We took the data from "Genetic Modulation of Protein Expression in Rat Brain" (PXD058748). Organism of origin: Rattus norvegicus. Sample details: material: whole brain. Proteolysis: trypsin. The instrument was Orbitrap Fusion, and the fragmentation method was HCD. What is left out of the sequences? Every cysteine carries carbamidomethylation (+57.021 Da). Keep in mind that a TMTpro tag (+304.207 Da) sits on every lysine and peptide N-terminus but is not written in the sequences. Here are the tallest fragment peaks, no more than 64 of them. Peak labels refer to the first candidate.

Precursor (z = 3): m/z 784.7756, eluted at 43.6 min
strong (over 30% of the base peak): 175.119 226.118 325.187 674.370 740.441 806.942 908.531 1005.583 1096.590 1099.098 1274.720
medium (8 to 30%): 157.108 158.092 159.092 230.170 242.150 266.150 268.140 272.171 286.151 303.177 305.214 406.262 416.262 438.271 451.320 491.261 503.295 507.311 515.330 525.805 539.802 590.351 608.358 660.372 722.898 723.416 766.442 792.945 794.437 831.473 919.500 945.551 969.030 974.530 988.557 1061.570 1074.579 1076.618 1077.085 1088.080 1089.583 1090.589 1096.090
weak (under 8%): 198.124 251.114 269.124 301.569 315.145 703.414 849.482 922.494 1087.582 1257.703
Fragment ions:
- y1, 175.119
- y2, 303.177
- y3, 416.262
- y4, 515.330
- y6, 740.441
- y8, 908.531
- y9, 1005.583
- y9^2, 503.295
- y10, 1076.618
- y12, 1274.720
- b1, 406.262
- b2, 507.311
- b3, 608.358
- b4, 794.437
- b5, 922.494
- b6^2, 539.802
- b9^2, 674.370
- b10^2, 722.898
- b12^2, 806.942
- b14^2, 919.500
- b15^2, 969.030
- y1-H2O, 157.108
- y1-NH3, 158.092
- y2-NH3, 286.151
- y6-NH3, 723.416
- y9-NH3, 988.557
- y12-NH3, 1257.703
- b3-H2O, 590.351
- b6-NH3, 1061.570
- a4, 766.442
- int. PQ-CO, 198.124
- int. PQ, 226.118
- int. LQ, 242.150
- int. APP, 266.150
- int. WQ, 315.145
- int. PQV, 325.187
- int. PQVL, 438.271
- int. PPAPQ, 491.261
- Imm-W, 159.092
- intact tag, 305.214
Best candidate: TTTWQRPTAPPAPQVLQR
Posterior probability: 99%
Elemental formula: C99[13C]7H171N29[15N]2O29
Calculated mass: 2351.3035 Da
Precursor mass error: +0.6 ppm
Backbone bonds with an ion: 14 of 17
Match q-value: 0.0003
Observed mass: 2351.305 Da